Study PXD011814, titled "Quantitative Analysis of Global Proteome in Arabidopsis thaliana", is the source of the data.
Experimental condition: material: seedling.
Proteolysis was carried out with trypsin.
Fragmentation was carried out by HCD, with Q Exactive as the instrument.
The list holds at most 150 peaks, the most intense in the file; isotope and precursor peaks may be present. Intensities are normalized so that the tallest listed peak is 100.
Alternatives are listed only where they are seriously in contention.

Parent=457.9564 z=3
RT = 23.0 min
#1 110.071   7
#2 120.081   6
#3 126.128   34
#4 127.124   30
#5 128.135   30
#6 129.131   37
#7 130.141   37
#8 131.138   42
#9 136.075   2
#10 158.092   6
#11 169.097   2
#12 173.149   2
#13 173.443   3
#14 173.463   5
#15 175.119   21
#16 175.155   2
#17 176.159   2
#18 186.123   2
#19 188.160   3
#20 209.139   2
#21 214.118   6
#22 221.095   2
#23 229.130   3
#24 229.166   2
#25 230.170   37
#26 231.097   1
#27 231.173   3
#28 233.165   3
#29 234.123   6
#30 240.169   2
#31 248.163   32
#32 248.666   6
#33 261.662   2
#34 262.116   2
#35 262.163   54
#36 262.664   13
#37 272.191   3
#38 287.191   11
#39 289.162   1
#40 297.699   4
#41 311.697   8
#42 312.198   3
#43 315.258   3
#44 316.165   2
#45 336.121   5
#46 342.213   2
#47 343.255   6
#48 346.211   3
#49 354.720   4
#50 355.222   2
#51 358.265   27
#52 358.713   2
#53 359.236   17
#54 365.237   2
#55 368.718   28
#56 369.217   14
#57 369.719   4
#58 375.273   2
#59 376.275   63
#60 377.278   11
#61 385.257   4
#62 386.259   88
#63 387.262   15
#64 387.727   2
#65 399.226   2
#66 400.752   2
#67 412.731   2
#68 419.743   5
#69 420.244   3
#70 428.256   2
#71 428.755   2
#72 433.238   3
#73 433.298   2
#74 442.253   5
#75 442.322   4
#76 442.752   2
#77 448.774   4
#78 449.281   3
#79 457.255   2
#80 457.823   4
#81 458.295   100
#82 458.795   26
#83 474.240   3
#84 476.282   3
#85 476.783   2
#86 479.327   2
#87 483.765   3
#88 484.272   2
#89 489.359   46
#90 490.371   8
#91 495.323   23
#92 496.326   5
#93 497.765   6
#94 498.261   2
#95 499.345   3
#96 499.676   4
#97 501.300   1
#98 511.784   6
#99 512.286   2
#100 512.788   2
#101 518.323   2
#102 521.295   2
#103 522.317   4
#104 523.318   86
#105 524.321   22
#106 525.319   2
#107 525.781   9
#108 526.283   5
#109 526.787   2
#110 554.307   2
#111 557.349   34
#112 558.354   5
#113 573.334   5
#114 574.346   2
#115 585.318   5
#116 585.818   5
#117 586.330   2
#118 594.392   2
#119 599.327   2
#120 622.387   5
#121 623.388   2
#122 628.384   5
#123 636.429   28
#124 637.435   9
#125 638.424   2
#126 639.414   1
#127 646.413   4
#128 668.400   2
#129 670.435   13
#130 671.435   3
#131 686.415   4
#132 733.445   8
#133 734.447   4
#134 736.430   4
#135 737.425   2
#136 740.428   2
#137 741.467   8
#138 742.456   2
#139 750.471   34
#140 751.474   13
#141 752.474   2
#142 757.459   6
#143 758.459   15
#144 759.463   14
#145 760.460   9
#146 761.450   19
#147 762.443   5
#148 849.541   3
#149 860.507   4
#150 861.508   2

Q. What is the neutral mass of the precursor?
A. From (m/z − 1.00728) × 3 we get 1370.847 Da.

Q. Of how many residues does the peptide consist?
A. It has 8 residues.

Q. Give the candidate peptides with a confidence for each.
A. (tmt)-GVHVNFLK(tmt)
Confidence in the match: high, 99%

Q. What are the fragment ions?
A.
ion	m/z
y1 +K(tmt)	376.28
y2 +L	489.36
y3 +F	636.43
y4 +N	750.47
y5 +V	849.54
b1 +(tmt)-G	287.19
b2 +V	386.26
b3 +H	523.32
b3^2	262.16
b4 +V	622.39
b4^2	311.70
b5 +N	736.43
b5^2	368.72
b6^2 +F	442.25
y4-NH3	733.45
a2	358.27
a3	495.32
a4	594.39
int. VN-CO	186.12
int. VN	214.12
int. NF-CO	234.12
int. NF	262.12
imm(H)	110.07
imm(F)	120.08
cleaved tag	230.17
reporter ion	126.13
reporter ion	127.12
reporter ion	128.14
reporter ion	129.13
reporter ion	130.14
reporter ion	131.14
cleaved tag+i	231.17
b3^2+i	262.66
b4^2+i	312.20
b5^2+i	369.22
b5^2+2i	369.72
y1+i	377.28
b2+i	387.26
b6^2+i	442.75
a3+i	496.33
b3+i	524.32
b4+i	623.39
y3+i	637.44
y4-NH3+i	734.45
y4+i	751.47
y4+2i	752.47

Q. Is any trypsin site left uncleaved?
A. Missed sites: 0.

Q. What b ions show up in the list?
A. b1, b2, b3, b4, b5 and b6.